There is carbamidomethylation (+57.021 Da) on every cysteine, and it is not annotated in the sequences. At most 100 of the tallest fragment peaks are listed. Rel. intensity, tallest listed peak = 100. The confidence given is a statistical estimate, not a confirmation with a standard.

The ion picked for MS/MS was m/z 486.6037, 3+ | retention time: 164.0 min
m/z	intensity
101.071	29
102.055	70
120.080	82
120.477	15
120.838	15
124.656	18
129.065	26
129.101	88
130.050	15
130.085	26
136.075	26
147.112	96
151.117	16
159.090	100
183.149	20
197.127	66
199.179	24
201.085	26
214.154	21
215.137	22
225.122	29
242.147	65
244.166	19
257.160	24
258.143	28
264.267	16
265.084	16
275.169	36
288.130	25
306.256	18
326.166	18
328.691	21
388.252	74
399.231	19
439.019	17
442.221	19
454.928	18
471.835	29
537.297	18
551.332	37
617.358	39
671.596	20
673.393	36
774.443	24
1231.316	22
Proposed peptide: QLAELETWVIQK, probability 0.99
Modifications: none | Molecular formula: C67H108N16O20 | Error: -2.3 ppm | Intensity explained: 59% | Bonds covered: 8 of 11 | Precursor neutral mass: 1456.789 Da
Peaks accounted for:
101.071  a1+
102.055  imm E
129.101  y1-H2O+
130.085  y1-NH3+
147.112  y1+
159.090  imm W
201.085  int AE
214.154  a2+
225.122  b2-NH3+
242.147  b2+
244.166  y4++
257.160  y2-H2O+
258.143  y2-NH3+
275.169  y2+
288.130  int TW
328.691  y5-NH3++
388.252  y3+
442.221  b4+
537.297  b5-H2O+
673.393  y5+
774.443  y6+

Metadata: The biological source of the sample is Homo sapiens. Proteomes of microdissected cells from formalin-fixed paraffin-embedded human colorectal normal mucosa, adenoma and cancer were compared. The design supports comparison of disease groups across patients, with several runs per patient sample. Sample details: material: colorectal tissue, microdissected cells (FFPE); clinical group: adenoma. Proteins were proteolysed with trypsin. Fragmentation type: HCD.